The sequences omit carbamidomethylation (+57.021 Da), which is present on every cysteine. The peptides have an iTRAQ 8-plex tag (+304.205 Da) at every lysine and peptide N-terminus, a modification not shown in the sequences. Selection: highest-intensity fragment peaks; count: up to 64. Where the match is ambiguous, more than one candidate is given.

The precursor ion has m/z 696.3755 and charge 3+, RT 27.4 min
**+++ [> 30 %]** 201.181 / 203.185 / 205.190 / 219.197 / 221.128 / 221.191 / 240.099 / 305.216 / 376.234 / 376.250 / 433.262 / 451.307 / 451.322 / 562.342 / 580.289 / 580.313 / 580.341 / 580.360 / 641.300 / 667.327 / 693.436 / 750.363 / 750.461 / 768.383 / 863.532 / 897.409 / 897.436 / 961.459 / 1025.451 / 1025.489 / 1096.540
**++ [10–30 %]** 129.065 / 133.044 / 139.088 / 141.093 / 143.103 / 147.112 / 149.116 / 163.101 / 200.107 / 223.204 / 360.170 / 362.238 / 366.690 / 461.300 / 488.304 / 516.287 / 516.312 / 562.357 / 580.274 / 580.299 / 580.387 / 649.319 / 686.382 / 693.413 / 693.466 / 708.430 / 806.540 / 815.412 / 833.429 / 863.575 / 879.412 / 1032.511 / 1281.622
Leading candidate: AGM[+15.9949]STEQAQGLLEK
Certainty: near certain
Alternative assignments: nothing close
PTMs: oxidation on M3
Formula: C74[13C]14H151N23[15N]2O30S
Theoretical neutral mass: 2086.1190 Da
Explained intensity: 36%
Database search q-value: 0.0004
Protein match: DSBA-like thioredoxin domain-containing protein (GSTK1, A0ABI7Y9V5)
Position in protein: 145-158
Observed mass: 2086.105 Da
Fragment matches: tag ion 305.22, b1 376.25, y1 451.32, b3-CH4SO 516.31, y2-H2O 562.36, b3 580.31, y2 580.36, b4-H2O 649.32, b4 667.33, y3 693.44, b5-H2O 750.36, b5 768.38, y4 806.54, b6-CH4SO 833.43, b6-H2O 879.41, b6 897.44, b7 1025.49, b8 1096.54, b10 1281.62

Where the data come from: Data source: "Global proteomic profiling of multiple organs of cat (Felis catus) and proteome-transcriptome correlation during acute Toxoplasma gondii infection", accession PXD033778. Organism: Felis catus. The sample: time: 7 days post-infection. Protease: trypsin. Note that the instrument was TripleTOF 5600.